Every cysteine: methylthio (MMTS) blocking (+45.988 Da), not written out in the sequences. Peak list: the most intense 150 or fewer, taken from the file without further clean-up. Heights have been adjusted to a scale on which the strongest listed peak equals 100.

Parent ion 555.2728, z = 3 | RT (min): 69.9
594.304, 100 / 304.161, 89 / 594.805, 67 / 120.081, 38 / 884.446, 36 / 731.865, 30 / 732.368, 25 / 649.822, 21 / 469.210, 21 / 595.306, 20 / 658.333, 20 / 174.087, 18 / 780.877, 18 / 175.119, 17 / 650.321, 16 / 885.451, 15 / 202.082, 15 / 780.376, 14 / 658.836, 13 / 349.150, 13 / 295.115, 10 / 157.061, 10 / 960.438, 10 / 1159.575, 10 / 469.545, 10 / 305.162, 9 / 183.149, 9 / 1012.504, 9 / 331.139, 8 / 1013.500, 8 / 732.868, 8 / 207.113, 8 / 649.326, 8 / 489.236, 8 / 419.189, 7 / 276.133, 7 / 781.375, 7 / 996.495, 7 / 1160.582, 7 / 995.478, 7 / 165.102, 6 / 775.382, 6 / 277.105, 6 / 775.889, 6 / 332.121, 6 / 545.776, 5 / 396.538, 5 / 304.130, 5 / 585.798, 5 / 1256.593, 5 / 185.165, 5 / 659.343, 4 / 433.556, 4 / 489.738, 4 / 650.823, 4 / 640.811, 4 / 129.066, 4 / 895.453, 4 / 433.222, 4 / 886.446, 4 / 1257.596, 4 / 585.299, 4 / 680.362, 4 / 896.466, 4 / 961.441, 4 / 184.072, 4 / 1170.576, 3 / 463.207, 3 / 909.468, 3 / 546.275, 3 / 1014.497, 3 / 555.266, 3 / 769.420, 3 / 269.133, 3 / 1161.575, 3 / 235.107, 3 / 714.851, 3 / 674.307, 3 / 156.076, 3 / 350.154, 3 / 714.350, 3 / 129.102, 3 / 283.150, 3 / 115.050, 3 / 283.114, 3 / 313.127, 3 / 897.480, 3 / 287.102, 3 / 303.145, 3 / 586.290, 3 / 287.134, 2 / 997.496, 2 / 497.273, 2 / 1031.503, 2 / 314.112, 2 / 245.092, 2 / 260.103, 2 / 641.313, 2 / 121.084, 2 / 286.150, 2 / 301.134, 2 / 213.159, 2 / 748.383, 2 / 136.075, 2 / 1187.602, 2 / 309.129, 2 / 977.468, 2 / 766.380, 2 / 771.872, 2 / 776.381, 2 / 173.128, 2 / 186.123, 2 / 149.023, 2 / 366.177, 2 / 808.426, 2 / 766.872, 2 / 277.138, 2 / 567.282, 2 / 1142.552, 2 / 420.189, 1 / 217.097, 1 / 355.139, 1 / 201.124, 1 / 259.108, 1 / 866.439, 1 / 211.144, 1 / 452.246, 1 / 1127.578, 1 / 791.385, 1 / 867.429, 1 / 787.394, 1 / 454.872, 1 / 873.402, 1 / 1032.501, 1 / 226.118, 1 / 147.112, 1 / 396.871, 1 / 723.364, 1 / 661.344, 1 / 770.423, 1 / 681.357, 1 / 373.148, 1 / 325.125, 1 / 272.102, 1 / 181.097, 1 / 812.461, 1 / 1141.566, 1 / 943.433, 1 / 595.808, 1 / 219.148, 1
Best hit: NSFQPISSLRDDER (high)
Modified residues: none
Formula: C69H110N22O26
Calculated mass: 1662.7962 Da
Precursor error: +0.2 ppm
From protein: RNA-binding protein 10 (RBM10, P98175)
Observed mass: 1662.797 Da
Order taken from the database: S7-D11
Peaks accounted for: 120.081 imm. F | 121.084 imm. F M+1 | 173.128 int. IS-CO | 174.087 a2 | 175.119 y1 | 183.149 int. PI-CO | 184.072 b2-H2O | 201.124 int. IS | 202.082 b2 | 207.113 int. SF-CO | 211.144 int. PI | 217.097 int. SF-H2O | 226.118 int. QP | 235.107 int. SF | 276.133 int. FQ | 277.138 int. FQ M+1 | 286.150 y2-H2O | 287.134 y2-NH3 | 304.161 y2 | 305.162 y2 M+1 | 331.139 b3-H2O | 332.121 b3-NH3 | 349.150 b3 | 350.154 b3 M+1 | 419.189 y3 | 420.189 y3 M+1 | 489.236 y8 2+ | 489.738 y8 2+ M+1 | 545.776 y9 2+ | 546.275 y9 2+ M+1 | 585.299 y10-H2O 2+ | 585.798 y10-H2O 2+ M+1 | 594.304 y10 2+ | 594.805 y10 2+ M+1 | 595.306 y10 2+ M+2 | 595.808 y10 2+ M+3 | 649.326 y11-H2O 2+ | 649.822 y11-NH3 2+ | 650.321 y11-NH3 2+ M+1 | 650.823 y11-NH3 2+ M+2 | 658.333 y11 2+ | 658.836 y11 2+ M+1 | 659.343 y11 2+ M+2 | 731.865 y12 2+ | 732.368 y12 2+ M+1 | 732.868 y12 2+ M+2 | 766.380 y13-H2O 2+ | 766.872 y13-NH3 2+ | 775.382 y13 2+ | 775.889 y13 2+ M+1 | 873.402 y7-NH3 | 960.438 y8-NH3 | 961.441 y8-NH3 M+1 | 977.468 y8 | 1170.576 y10-NH3 | 1187.602 y10

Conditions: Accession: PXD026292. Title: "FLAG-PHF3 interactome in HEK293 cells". Organism: Homo sapiens. Conditions of this sample: strain: HEK293T; material: cells (anti-FLAG immunoprecipitate); treatment: empty vector control; time: 48 h after transfection; extract: glycine eluate, trypsin digest. Proteins were proteolysed with trypsin. The instrument in this experiment was Q Exactive; ions were fragmented by HCD.